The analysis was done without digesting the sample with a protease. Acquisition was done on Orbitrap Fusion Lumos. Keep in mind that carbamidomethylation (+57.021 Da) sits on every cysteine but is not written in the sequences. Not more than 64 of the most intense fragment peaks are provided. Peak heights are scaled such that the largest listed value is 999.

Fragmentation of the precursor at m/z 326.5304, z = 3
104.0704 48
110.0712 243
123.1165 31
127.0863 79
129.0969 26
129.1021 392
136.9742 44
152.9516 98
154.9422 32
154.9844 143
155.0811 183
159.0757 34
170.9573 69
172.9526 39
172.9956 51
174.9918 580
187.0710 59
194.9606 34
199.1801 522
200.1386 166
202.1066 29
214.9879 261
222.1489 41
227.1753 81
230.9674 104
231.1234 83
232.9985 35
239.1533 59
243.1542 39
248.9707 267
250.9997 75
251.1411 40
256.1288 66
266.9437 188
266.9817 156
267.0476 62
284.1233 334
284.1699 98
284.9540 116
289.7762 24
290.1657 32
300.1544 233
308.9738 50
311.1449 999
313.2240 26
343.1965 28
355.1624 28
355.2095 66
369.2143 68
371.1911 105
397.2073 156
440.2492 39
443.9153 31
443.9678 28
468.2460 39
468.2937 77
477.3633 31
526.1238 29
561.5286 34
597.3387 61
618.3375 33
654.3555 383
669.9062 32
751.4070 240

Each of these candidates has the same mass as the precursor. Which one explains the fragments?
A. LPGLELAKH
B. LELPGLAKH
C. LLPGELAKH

Best fit: C
Matching b and y ions: 4 for A, 3 for B and 7 for C.

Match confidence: confident
Peaks accounted for: 284.1699 y2, 355.2095 y3, 468.2937 y4, 597.3387 y5, 654.3555 y6, 751.4070 y7, 251.1411 y7+++, 227.1753 b2, 290.1657 y5-H2O++, 199.1801 a2, 284.1233 int(PGE), 300.1544 int(GEL), 313.2240 int(LAK), 371.1911 int(GELA), 397.2073 int(LPGE), 468.2460 int(PGELA), 110.0712 Imm-H